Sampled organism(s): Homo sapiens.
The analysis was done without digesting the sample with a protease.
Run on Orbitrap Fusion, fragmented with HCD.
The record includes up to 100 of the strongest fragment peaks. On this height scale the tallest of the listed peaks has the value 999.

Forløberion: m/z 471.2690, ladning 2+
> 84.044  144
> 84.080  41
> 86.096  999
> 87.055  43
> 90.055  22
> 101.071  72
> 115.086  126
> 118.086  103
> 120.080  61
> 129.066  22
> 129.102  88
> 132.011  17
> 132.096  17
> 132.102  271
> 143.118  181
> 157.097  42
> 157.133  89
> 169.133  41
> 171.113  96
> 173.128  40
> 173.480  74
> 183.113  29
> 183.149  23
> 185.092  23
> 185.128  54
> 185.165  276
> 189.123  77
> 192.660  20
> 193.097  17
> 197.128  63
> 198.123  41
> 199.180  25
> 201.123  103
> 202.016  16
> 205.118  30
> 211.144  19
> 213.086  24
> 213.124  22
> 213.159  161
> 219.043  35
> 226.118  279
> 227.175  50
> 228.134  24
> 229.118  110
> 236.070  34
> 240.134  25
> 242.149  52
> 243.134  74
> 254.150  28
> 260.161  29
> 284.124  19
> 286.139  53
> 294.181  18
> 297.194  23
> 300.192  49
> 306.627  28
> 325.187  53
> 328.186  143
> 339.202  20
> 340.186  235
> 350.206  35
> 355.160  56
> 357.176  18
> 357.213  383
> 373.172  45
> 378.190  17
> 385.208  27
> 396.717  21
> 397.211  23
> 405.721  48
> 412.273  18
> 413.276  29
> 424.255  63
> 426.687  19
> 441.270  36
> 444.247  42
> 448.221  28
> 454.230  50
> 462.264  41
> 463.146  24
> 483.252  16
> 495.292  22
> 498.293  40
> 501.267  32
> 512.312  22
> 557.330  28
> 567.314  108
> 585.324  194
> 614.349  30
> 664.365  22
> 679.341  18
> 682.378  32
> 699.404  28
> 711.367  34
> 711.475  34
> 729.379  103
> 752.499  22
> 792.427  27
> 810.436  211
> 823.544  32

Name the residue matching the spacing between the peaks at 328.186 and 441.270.
They sit 113.084 apart, and that matches leucine or isoleucine (L/I) (residue mass 113.084).

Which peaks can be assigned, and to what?
132.102 y1 +L
260.161 y2 +Q
357.213 y3 +P
444.247 y4 +S
501.267 y5 +G
614.349 y6 +L
729.379 y7 +D
213.159 b2 +VL
328.186 b3 +D
441.270 b4 +L
498.293 b5 +G
585.324 b6 +S
682.378 b7 +P
810.436 b8 +Q
242.149 y2-H2O
243.134 y2-NH3
339.202 y3-H2O
340.186 y3-NH3
483.252 y5-H2O
711.367 y7-H2O
567.314 b6-H2O
664.365 b7-H2O
792.427 b8-H2O
185.165 a2
300.192 a3
413.276 a4
557.330 a6
462.264 parent-H2O++
143.118 internal LG-CO
157.097 internal SP-CO
171.113 internal LG
185.092 internal SP
198.123 internal PQ-CO
201.123 internal LD-CO
226.118 internal PQ
229.118 internal LD
286.139 internal DLG
373.172 internal DLGS
84.044 imm(Q-NH3)
86.096 imm(L/I)
101.071 imm(Q)

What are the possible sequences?
- VLDLGSPQL: 0.99

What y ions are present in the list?
y1, y2, y3, y4, y5, y6 and y7.